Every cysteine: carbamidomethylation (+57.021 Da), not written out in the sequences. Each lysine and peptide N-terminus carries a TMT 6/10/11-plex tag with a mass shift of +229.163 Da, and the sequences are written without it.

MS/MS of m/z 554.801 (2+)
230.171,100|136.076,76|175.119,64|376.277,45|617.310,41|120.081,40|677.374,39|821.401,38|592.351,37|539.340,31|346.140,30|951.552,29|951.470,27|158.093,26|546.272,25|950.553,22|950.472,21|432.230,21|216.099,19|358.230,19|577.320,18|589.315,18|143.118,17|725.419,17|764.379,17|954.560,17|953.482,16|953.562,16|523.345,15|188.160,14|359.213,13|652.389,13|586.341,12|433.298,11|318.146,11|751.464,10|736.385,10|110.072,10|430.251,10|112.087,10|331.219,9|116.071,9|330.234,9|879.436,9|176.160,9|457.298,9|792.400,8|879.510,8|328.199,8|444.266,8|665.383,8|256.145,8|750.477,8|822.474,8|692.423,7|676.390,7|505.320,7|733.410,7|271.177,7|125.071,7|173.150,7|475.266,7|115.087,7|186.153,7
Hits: {"SDNAFGLR": "99%"}
Mods: only the fixed ones
Chemical formula: C45[13C]4H78N13[15N]O15
Monoisotopic mass: 1107.5876 Da
Matched intensity: 40%
Cleavages seen: 7 of 7
Protein match: Ran GTPase-activating protein 1 (RNA1, P11745)
Location: 116-123
Cleavage: one end was not made by the enzyme
Order not shown by the fragments: none
Interpreted peaks: immonium R-NH3 (112.087), immonium F (120.081), y1-NH3 (158.093), y1 (175.119), tag ion (230.171), y2-NH3 (271.177), y3-NH3 (328.199), b2 (432.230), y4-NH3 (475.266), b3 (546.272), a4 (589.315), b4 (617.310), y6 (677.374), a5 (736.385), b5 (764.379), y7 (792.400), b6 (821.401)

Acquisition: Sampled organism(s): Saccharomyces cerevisiae. Sample details: strain: BY4743 (diploid); material: isolated nuclei. The proteins had been digested by trypsin. Note that the instrument was Q Exactive.